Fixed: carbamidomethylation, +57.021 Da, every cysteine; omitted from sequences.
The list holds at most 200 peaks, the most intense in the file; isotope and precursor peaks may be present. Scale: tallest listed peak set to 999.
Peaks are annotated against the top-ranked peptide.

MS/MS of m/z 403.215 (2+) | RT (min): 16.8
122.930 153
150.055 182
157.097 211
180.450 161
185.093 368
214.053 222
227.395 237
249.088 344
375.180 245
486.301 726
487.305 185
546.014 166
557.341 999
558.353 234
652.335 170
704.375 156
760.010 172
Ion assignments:
m/z 486.301: y4
m/z 557.341: y5 +A
m/z 704.375: y6 +M[+15.9949]
m/z 249.088: b2 +TM[+15.9949]
m/z 185.093: b2-CH4SO
m/z 487.305: y4 iso1
Call: TM[+15.9949]APLTR
Probability: 98%
Next best: -
Modifications: oxidation on M2
Chemical formula: C33H60N10O11S
Matched intensity: 56%
Backbone bonds with an ion: 3 of 6
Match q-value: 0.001
Protein match: Chaperone protein YcdY (ycdY, P75915)
Residues: 162-168
Organism: Escherichia coli
Observed mass: 804.415 Da

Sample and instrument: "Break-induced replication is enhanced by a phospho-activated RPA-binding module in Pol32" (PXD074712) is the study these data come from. The study covers Escherichia coli and Saccharomyces cerevisiae. Sample details: material: recombinant Trx-Pol32 RBM (aa 248-264) fusion protein expressed in E. coli; treatment: in vitro kinase reaction with TAP-tagged Cdc5. Protease: trypsin. Run on Orbitrap Exploris 480, fragmented with HCD.